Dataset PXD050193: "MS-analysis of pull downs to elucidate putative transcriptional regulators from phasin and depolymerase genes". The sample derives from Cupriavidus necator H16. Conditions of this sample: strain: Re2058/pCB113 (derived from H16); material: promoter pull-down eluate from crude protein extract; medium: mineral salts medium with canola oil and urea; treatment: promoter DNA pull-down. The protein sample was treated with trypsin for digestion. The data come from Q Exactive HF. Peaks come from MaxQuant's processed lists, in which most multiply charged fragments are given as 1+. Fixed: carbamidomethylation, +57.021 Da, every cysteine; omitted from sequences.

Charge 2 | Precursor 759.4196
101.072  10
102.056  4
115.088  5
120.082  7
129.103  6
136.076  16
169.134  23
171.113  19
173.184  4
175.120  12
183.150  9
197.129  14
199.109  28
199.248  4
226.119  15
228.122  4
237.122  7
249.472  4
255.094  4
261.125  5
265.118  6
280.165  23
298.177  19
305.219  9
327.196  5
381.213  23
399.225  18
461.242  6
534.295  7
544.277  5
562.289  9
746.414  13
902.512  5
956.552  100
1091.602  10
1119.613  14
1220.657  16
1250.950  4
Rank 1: TPVTYPIAITGQTR
Est. probability: 99%
Other contenders: none
Chemical formula: C68H112N18O21; Calculated monoisotopic mass: 1516.8249 Da; Bonds covered: 8 of 13; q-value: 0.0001; Protein match: ABC-type transporter, periplasmic component: MolT family (modA, Q0KDU6); Position in protein: 215-228; Taxon: Cupriavidus necator; Residues the ladder does not order: T1-P2, P6-I7, A8-I9, G11-T13
Ions assigned: 175.120 -> y1 | 461.242 -> y4 | 746.414 -> y7 | 1119.613 -> y10 | 1220.657 -> y11 | 199.109 -> b2 | 298.177 -> b3 | 399.225 -> b4 | 562.289 -> b5 | 956.552 -> b9 | 280.165 -> b3-H2O | 381.213 -> b4-H2O | 544.277 -> b5-H2O | 171.113 -> a2 | 534.295 -> a5 | 169.134 -> int. PV-CO | 197.129 -> int. PV | 237.122 -> int. TY-CO | 261.125 -> int. YP | 265.118 -> int. TY | 101.072 -> Imm-Q | 136.076 -> Imm-Y